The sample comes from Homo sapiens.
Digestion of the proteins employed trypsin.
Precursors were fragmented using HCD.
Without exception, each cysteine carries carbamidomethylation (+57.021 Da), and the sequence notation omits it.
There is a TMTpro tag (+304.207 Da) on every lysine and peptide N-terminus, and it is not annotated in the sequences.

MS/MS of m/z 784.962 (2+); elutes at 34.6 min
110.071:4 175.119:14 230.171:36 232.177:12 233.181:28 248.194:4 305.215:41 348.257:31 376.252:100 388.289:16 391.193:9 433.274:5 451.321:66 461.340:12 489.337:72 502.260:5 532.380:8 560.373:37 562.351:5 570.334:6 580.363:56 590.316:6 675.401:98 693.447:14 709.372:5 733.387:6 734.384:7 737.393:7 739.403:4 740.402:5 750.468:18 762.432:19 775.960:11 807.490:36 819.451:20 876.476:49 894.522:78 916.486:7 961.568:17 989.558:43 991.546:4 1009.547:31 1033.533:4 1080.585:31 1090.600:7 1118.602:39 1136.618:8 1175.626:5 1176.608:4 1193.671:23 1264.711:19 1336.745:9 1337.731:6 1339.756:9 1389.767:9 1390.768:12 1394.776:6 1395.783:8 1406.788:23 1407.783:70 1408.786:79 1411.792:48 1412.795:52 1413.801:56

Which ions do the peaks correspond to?
305.215 whole tag | 348.257 a1 | 376.252 b1 | 451.321 y1 | 461.340 a2 | 489.337 b2 | 532.380 a3 | 560.373 b3 | 562.351 y2-18 | 580.363 y2 | 675.401 b4 | 693.447 y3 | 750.468 y4 | 762.432 b5 | 775.960 parent-18^2+ | 807.490 y5 | 819.451 b6 | 876.476 b7 | 894.522 y6 | 961.568 a8 | 989.558 b8 | 991.546 y7-18 | 1009.547 y7 | 1080.585 y8 | 1090.600 a9 | 1118.602 b9 | 1193.671 y9

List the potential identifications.
ALADSGGIEK
How sure: 99%
Runners-up: none